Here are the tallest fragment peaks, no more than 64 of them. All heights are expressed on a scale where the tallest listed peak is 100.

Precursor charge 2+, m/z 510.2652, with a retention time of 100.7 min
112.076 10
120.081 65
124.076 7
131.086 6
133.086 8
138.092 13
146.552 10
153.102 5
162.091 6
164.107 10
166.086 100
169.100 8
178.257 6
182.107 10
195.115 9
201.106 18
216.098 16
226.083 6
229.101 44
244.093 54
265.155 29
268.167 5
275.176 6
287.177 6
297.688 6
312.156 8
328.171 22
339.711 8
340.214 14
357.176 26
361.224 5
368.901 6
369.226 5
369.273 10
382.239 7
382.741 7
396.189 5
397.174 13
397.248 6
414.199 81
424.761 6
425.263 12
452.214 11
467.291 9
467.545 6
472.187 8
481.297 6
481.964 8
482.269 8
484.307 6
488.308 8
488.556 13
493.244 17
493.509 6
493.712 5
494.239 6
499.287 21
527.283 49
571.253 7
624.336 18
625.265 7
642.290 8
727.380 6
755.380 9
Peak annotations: 166.086 is y1; 265.155 is y2; 493.244 is y4; 244.093 is b2; 357.176 is b3; 414.199 is b4; 527.283 is b5; 624.336 is b6; 755.380 is b7; 226.083 is b2-H2O; 397.174 is b4-NH3; 216.098 is a2; 499.287 is a5; 727.380 is a7; 201.106 is internal PM-CO; 229.101 is internal PM; 268.167 is internal GIP; 328.171 is internal PMV; 120.081 is immonium F
Candidate: NEIGIPMVF [confident]
Modified residues: none
Chemical formula: C47H74N10O13S
Theoretical neutral mass: 1018.5158 Da
Mass error: +0.1 ppm
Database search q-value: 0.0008
Protein's organism: Homo sapiens
Residues whose order the peaks leave open: N1-E2

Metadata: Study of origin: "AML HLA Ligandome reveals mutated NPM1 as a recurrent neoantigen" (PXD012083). Sample: Homo sapiens. Experimental condition: clinical group: acute myeloid leukemia; extract: HLA-bound peptides (immunoprecipitation). Note that the peptides were measured with no protease digestion. Tandem mass spectra were obtained by HCD.